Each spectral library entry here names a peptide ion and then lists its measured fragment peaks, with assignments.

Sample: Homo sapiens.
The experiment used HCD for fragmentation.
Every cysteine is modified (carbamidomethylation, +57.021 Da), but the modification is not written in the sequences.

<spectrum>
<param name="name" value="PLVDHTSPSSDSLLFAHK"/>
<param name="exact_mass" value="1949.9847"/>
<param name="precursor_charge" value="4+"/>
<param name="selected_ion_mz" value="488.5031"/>
<mz>110.072 120.081 129.102 136.076 147.113 156.077 173.128 175.119 181.096 183.149 201.123 209.103 211.144 249.160 266.161 271.176 284.172 292.129 355.209 356.172 387.150 432.230 477.242 502.279 559.758 568.765 572.351 576.309 588.278 601.309 603.276 612.280 615.361 685.435 701.360 750.377 764.398 777.426 864.425 890.509</mz>
<abundance>50 33 23 72 17 15 27 44 19 48 21 23 27 28 28 15 44 40 38 24 19 19 59 100 17 53 32 24 20 15 39 29 97 82 53 26 17 33 16 15</abundance>
<assignment>"imm H" "imm F" "y1-H2O" "" "y1" "" "int SL-CO" "" "" "a2" "int SL" "int AH" "b2" "" "y2-H2O" "" "y2" "" "y3" "int FAH" "int PSSD" "" "" "y4" "b11-H2O^2+" "b11^2+" "" "" "" "y11^2+" "b12-H2O^2+" "b12^2+" "y5" "" "" "b7" "" "" "" ""</assignment>
</spectrum>
Probability correct: 0.99

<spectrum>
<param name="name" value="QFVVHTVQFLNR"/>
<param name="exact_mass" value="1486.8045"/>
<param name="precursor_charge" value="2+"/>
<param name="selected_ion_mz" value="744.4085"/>
<mz>110.071 120.081 144.080 173.128 175.119 201.123 207.113 230.129 231.113 237.136 248.139 258.124 267.933 276.135 289.163 295.404 357.193 358.175 375.203 408.222 426.349 498.774 499.268 506.180 507.782 549.313 566.312 594.307 677.370 726.891 735.405 735.901 776.438 877.484 878.499 934.491 997.552 1014.547 1113.619 1212.692</mz>
<abundance>15 67 7 33 12 23 14 13 11 6 12 31 6 38 10 6 27 8 40 8 7 32 7 8 12 13 8 9 29 31 54 91 36 71 44 10 10 100 35 14</abundance>
<assignment>"imm H" "imm F" "" "int TV-CO" "y1" "int TV" "" "" "" "int VH" "a2" "b2-H2O" "" "b2" "y2" "" "b3-H2O" "b3-NH3" "b3" "" "" "y8-H2O^2+" "y8-NH3^2+" "" "y8^2+" "y4" "" "b5-NH3" "y5" "" "p-H2O^2+" "p-NH3^2+" "y6" "y7" "" "" "" "y8" "y9" "y10"</assignment>
</spectrum>
Probability correct: 0.99

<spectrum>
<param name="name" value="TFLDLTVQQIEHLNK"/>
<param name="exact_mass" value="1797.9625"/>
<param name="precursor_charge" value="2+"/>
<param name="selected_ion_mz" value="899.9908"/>
<mz>120.081 129.103 147.113 173.129 186.088 201.123 221.129 249.124 261.155 299.172 362.208 374.239 459.225 477.234 511.299 541.311 640.346 659.343 662.382 673.356 719.381 753.423 772.427 775.933 776.425 881.479 891.472 937.538 953.563 992.515 1009.545 1081.607 1087.571 1108.606 1173.173 1209.663 1322.731 1437.763 1438.749 1551.826</mz>
<abundance>30 19 28 30 9 26 87 100 32 25 10 16 18 51 29 18 34 9 11 19 17 23 9 24 9 31 19 23 46 30 45 30 29 44 10 90 30 31 29 19</abundance>
<assignment>"imm F" "y1-H2O" "y1" "int TV-CO" "" "int TV" "a2" "b2" "y2" "" "b3" "y3" "b4-H2O" "b4" "y4" "" "y5" "" "" "b6-H2O" "y12^2+" "y6" "b7-H2O" "y13^2+" "" "y7" "p-NH3^2+" "" "" "y8-NH3" "y8" "" "" "y9" "" "y10" "y11" "y12" "" ""</assignment>
</spectrum>
Probability correct: 0.99

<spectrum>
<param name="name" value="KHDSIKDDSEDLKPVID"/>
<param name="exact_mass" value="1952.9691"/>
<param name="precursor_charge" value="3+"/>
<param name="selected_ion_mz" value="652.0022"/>
<mz>110.072 129.103 134.046 169.134 197.130 231.125 247.130 253.095 266.163 310.214 355.072 443.252 470.233 555.625 560.630 565.288 569.958 570.296 571.352 578.272 581.307 598.325 598.657 607.656 609.303 635.783 645.997 646.330 684.434 692.327 756.375 756.878 790.387 799.460 812.920 813.420 844.919 854.436 913.449 1383.650</mz>
<abundance>18 100 19 31 41 39 39 14 16 17 14 46 21 16 15 13 16 19 15 16 16 28 35 25 54 20 15 26 17 31 15 17 20 16 12 15 20 24 27 19</abundance>
<assignment>"imm H" "" "y1" "int PV-CO" "int PV" "" "y2" "int HD" "b2" "int PVI" "" "y4" "b8^2+" "" "" "" "" "" "y5" "b10^2+" "b5" "" "" "" "y16^3+" "b11^2+" "p-H2O^3+" "p-NH3^3+" "y6" "b12^2+" "b13^2+" "b13^2+ 13C" "" "y7" "" "" "y15^2+" "b15^2+" "y16^2+" "b12"</assignment>
</spectrum>
Probability correct: 0.99